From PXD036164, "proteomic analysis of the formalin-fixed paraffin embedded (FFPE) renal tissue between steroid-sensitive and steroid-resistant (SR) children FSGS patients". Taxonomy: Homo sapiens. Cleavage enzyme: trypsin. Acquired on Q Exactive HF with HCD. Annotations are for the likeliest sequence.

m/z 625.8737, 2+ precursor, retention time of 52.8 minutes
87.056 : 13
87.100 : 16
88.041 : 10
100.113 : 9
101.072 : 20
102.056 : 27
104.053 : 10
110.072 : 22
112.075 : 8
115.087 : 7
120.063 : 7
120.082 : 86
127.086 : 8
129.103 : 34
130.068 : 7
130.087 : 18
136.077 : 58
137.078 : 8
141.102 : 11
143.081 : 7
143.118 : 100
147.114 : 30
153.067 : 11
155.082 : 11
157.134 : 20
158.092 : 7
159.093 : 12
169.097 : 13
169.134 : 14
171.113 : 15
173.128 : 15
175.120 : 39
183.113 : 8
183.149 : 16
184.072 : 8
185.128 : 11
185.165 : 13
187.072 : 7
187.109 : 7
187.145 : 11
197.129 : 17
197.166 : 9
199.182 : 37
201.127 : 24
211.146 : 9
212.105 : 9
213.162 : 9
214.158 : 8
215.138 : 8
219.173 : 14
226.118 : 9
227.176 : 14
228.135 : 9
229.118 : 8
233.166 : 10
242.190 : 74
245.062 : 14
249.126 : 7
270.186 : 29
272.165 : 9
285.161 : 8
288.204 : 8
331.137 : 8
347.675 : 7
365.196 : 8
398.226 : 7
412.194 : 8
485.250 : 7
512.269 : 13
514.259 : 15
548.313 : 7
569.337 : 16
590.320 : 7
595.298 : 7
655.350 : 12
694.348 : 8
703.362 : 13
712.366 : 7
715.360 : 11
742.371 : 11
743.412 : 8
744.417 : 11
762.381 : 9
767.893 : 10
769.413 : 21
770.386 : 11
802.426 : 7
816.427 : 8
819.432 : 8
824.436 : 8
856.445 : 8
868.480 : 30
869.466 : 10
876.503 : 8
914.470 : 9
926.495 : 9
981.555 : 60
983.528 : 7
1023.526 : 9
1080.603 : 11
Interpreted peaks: 175.120: y1+; 485.250: y3+; 655.350: y5+; 769.413: y6+; 868.480: y7+; 981.555: y8+; 1080.603: y9+; 171.113: b1+; 270.186: b2+; 158.092: y1-NH3+; 143.118: a1+; 242.190: a2+; 87.056: Imm-N; 120.082: Imm-F; 136.077: Imm-Y; 137.078: Imm-Y iso1
Candidates, best first: {"(cam)-LVLVNAVYFR": 0.85, "another sequence or form": 0.15}
Mods: carbamidomethylation on the N-terminus | Elemental formula: C60H95N15O14 | Error: +11.6 ppm | Explained intensity: 37% | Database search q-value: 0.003 | From protein: Serpin B6 (SERPINB6, P35237) | Protein positions: 161-170 | Species: Homo sapiens | Residues whose order the peaks leave open: A6-V7, Y8-F9